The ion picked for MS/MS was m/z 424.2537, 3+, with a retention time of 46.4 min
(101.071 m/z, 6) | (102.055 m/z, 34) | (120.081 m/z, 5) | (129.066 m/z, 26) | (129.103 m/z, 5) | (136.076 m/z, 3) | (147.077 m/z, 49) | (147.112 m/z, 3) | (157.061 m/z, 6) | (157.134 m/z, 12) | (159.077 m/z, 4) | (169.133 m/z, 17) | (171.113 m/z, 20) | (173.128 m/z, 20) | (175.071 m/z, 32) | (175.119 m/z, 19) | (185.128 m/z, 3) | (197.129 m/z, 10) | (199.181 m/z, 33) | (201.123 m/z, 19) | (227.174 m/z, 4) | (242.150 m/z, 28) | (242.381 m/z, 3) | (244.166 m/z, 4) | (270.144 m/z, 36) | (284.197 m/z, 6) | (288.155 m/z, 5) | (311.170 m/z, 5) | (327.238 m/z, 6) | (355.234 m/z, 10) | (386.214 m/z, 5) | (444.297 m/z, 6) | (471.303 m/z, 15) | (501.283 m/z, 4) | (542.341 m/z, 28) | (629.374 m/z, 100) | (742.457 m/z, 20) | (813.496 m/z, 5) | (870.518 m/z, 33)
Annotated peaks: 147.11: y1 +K | 244.17: y2 +P | 471.30: y4 +AR | 542.34: y5 +A | 629.37: y6 +S | 742.46: y7 +I | 813.50: y8 +A | 870.52: y9 +G | 175.07: b2 +SS | 288.16: b3 +L | 129.10: y1-H2O | 157.06: b2-H2O | 270.14: b3-H2O | 147.08: a2 | 101.07: int. GA-CO | 129.07: int. GA | 157.13: int. AI-CO | 159.08: int. SA | 171.11: int. IG | 173.13: int. SL-CO | 185.13: int. AI | 199.18: int. LI-CO | 201.12: int. SL | 227.17: int. LI | 242.15: int. IGA | 284.20: int. LIG | 355.23: int. LIGA | 386.21: int. SAAR
Proposed peptide: SSLIGAISAARPK, 0.99
Elemental formula: C55H99N17O17 | Share of listed intensity explained: 83% | Cleavages seen: 10 of 12 | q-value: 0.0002 | Order not shown by the fragments: A10-R11

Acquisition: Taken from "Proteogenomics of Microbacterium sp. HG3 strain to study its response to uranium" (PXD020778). The analysed material came from Microbacterium sp. Conditions of this sample: strain: HG3. Enzymatic digestion was performed using trypsin. The measurements were made on Q Exactive HF.